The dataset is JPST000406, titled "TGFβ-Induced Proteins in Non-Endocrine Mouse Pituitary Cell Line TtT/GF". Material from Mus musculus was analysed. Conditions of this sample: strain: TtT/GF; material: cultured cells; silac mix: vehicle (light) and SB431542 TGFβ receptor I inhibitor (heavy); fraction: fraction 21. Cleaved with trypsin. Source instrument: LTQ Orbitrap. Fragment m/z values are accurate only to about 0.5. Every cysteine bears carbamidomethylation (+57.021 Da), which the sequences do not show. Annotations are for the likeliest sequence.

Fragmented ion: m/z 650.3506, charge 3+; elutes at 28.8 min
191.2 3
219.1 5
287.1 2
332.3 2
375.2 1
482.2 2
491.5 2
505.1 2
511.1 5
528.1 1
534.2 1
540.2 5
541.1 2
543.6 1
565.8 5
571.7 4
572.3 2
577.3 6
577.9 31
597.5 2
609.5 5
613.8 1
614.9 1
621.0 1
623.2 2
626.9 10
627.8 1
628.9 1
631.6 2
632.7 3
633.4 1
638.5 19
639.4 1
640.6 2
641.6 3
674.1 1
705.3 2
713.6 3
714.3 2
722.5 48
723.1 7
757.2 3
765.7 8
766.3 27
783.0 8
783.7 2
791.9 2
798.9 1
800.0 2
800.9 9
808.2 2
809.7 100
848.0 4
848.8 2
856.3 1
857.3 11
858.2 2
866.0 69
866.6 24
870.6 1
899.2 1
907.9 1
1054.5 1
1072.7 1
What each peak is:
609.5 y11++
722.5 y13++ +PE
766.3 y14++ +S
511.1 y14+++
809.7 y15++ +S
540.2 y15+++
866.0 y16++ +L
577.9 y16+++
626.9 y17+++ +F
219.1 b2 +AF
713.6 y13-H2O++
800.9 y15-H2O++ or y15-NH3++
857.3 y16-H2O++ or y16-NH3++
Rank 1: AFLSSPEHVNR[+6.0201]PINGNGK[+6.0201]
Probability correct: 99%
PTMs: a heavy SILAC label on R11 and a heavy SILAC label on K18; Theoretical neutral mass: 1948.0318 Da; Precursor error: -0.9 ppm; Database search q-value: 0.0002; Observed mass: 1948.030 Da; Stretches of unproven order: P6-E7, H8-K18